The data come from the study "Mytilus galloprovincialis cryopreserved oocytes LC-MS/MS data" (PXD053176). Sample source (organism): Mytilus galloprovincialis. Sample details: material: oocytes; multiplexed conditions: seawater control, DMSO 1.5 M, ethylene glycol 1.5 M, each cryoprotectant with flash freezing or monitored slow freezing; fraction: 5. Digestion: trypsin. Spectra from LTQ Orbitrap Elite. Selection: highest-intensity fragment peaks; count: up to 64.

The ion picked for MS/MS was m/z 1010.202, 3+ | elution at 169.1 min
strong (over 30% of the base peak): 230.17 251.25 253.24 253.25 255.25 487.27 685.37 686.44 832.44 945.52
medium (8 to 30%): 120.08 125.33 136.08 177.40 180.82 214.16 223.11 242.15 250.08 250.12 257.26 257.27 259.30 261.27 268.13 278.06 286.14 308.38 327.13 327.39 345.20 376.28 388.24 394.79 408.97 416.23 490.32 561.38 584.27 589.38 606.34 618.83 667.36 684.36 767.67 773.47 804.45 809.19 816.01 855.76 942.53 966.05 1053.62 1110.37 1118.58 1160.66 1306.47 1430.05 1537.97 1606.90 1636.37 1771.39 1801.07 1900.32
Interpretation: [TMT6plex]-DAAPTFIPTSYYLQIDETSPVNK[TMT6plex] [99%]
Modifications: a TMT 6/10/11-plex tag on the N-terminus and a TMT 6/10/11-plex tag on K23
Chemical formula: C133[13C]8H216N28[15N]2O43
Share of listed intensity explained: 47%
Cleavages seen: 12 of 22
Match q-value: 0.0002
From protein: Protocadherin Fat 4 (MGAL_10B050667, A0A8B6C553)
Species: Mytilus galloprovincialis
Assignments: F immonium 120.08 | Y immonium 136.08 | tag ion 230.17 | internal PTS-18 268.13 | internal PTS 286.14 | b1 345.20 | y1 376.28 | a2 388.24 | b2 416.23 | b3 487.27 | y2 490.32 | y3 589.38 | b5-18 667.36 | b5 685.37 | y4 686.44 | y5 773.47 | a6 804.45 | b6 832.44 | b7 945.52 | y8 1118.58